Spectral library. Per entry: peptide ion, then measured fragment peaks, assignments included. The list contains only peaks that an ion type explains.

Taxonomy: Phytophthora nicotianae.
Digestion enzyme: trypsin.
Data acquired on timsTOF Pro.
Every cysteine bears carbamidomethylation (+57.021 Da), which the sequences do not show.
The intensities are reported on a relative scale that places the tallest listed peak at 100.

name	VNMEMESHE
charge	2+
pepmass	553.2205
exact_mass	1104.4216
M/Z  height (%)  ion
285.12  4.09  y2
328.13  2.25  b3-NH3
354.14  1.50  y3-H2O
372.15  3.81  y3
375.14  1.46  int(NME)
381.15  2.30  y6²⁺
446.66  1.92  y7²⁺
457.18  5.06  b4-NH3
474.20  3.23  b4
501.20  15.94  y4
503.69  2.74  y8²⁺
614.23  4.20  y5-H2O
632.24  54.00  y5
743.27  10.09  y6-H2O
761.28  47.80  y6
874.32  3.11  y7-H2O
892.32  100.00  y7
989.34  11.76  y8-NH3
1006.37  45.63  y8
1105.43  7.48  p
$$$$
Conf.: high

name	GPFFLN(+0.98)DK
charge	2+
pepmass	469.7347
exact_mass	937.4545
M/Z  height (%)  ion
262.14  7.86  y2
295.14  3.03  int(FF)
302.15  6.05  b3
344.15  2.78  int(LN(+0.98)D)
377.17  22.66  y3
392.20  2.24  int(PFF)
421.22  4.53  a4
449.22  2.87  b4
472.24  2.55  y4-H2O
490.25  33.98  y4
523.26  4.74  int(FFLN(+0.98))
534.31  1.79  a5
562.30  1.10  b5
619.31  5.05  y5-H2O
637.32  73.58  y5
659.32  1.06  b6-H2O
677.33  1.36  b6
735.34  1.13  int(PFFLN(+0.98)D)
766.37  1.96  y6-H2O
784.39  100.00  y6
881.44  19.96  y7
938.47  9.06  p
$$$$
Conf.: high

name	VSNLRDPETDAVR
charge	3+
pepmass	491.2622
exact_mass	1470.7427
M/Z  height (%)  ion
456.24  1.19  b8²⁺
458.23  1.56  y12³⁺
460.25  3.55  y4
561.30  8.80  y5
586.30  6.89  y10²⁺
634.33  2.14  y11-H2O²⁺
678.34  1.39  y12-NH3²⁺
685.37  3.33  b6
690.34  1.35  y6
787.38  2.27  y7
902.43  1.17  y8
911.45  1.95  b8
1058.53  4.83  y9
1268.61  3.05  y11-NH3
1285.65  24.55  y11
1354.67  9.48  y12-H2O
1372.69  100.00  y12
$$$$
Conf.: fairly high

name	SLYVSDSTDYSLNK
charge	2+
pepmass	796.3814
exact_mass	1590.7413
M/Z  height (%)  ion
235.14  2.27  int(YV-CO)
261.16  3.97  y2
263.14  2.67  int(YV)
277.15  1.45  int(LY)
364.19  27.27  b3
374.24  1.54  y3
376.22  1.09  int(LYV)
435.26  2.51  a4
445.25  2.25  b4-H2O
461.27  4.59  y4
463.26  13.60  b4
522.30  1.25  a5
532.28  4.04  b5-H2O
550.29  6.46  b5
624.34  7.26  y5
647.32  1.44  b6-H2O
665.31  3.25  b6
734.34  1.26  b7-H2O
739.37  8.76  y6
752.36  1.77  b7
840.42  13.16  y7
927.45  23.11  y8
968.43  4.83  b9
1042.47  32.13  y9
1111.49  10.28  y10-H2O
1113.47  1.59  b10-H2O
1129.51  100.00  y10
1210.56  2.86  y11-H2O
1218.53  1.13  b11
1228.58  45.61  y11
1373.63  5.86  y12-H2O
1391.64  71.14  y12
1504.71  1.79  y13
$$$$
Conf.: high